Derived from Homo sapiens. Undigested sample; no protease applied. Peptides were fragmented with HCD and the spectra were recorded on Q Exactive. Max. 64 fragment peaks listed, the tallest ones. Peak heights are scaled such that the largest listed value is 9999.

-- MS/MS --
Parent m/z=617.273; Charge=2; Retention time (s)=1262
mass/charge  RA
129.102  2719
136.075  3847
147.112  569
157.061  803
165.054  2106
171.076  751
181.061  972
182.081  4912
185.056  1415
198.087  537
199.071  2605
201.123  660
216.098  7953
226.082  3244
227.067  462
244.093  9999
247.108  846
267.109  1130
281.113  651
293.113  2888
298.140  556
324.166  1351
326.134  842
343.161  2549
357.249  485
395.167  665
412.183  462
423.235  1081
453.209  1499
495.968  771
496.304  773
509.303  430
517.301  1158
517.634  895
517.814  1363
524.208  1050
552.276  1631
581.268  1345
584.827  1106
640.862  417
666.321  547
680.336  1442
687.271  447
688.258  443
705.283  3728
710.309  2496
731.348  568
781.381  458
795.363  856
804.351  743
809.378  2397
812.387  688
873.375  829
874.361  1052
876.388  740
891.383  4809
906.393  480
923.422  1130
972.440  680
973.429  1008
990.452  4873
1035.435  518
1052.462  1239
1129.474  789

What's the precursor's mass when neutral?
The neutral mass is 1232.531 Da, from (m/z − 1.00728) × 2.

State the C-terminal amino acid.
Tyrosine, written Y.

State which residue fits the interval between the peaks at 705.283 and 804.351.
Between the peaks lies a gap of 99.068, matching valine (V), for which the residue mass is 99.068.

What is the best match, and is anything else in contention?
NEVSVHEQEY
Probability: 99%

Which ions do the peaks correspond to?
182.08 (y1 +Y), 705.28 (y5), 804.35 (y6 +V), 891.38 (y7 +S), 990.45 (y8 +V), 244.09 (b2 +NE), 343.16 (b3 +V), 666.32 (b6 +SVH), 795.36 (b7 +E), 923.42 (b8 +Q), 1052.46 (b9 +E), 293.11 (y2-H2O), 687.27 (y5-H2O), 688.26 (y5-NH3), 873.38 (y7-H2O), 874.36 (y7-NH3), 972.44 (y8-H2O), 973.43 (y8-NH3), 226.08 (b2-H2O), 227.07 (b2-NH3), 326.13 (b3-NH3), 412.18 (b4-H2O), 906.39 (b8-NH3), 453.21 (b8-H2O++), 1035.44 (b9-NH3), 216.10 (a2), 267.11 (int. HE), 324.17 (int. SVH), 395.17 (int. HEQ), 423.24 (int. VSVH), 524.21 (int. HEQE), 136.08 (Y immonium)

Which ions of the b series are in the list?
b2, b3, b6, b7, b8 and b9.

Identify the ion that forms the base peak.
The peak at m/z 244.093 is b2: the first 2 residues (NE), charge 1+.

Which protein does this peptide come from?
Nuclear envelope integral membrane protein 1 (NEMP1, O14524), residues 399 to 408.